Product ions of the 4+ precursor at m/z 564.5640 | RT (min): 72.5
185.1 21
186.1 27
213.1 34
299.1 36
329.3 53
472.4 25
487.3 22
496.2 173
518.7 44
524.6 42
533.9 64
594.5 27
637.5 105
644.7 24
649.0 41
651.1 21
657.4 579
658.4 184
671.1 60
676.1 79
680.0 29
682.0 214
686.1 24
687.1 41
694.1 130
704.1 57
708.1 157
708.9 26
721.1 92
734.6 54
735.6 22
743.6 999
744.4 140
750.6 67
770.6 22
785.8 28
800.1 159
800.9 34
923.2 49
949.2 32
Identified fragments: 487.3 = y4, 657.4 = y6, 329.3 = y6 2+, 770.6 = y7, 721.1 = y13 2+, 923.2 = y16 2+, 682.0 = y18 3+, 213.1 = b2, 594.5 = b10 2+, 651.1 = b11 2+, 708.1 = b12 2+, 743.6 = b13 2+, 800.1 = b14 2+, 949.2 = b17 2+, 185.1 = a2, 658.4 = y6 iso1
Best candidate: LVVVDC(cam)ESERLNAILGQIVK
Match confidence: almost certain
Other contenders: none close
Formula: C98H171N27O31S | Theoretical neutral mass: 2254.2355 Da | Explained intensity: 66% | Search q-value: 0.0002 | Neutral mass: 2254.227 Da

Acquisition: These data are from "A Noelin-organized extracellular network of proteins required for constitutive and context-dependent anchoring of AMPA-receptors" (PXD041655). The study covers Mus musculus and Rattus norvegicus. Experimental condition: method: Orbitrap Elite, nanoLC-MS/MS, CID top-10, positive; genotype: wild type; treatment: affinity purification with anti-GluA1-4 antibody mix. The digesting enzyme was trypsin. These are CID spectra. Fragment tolerance: 0.5 m/z.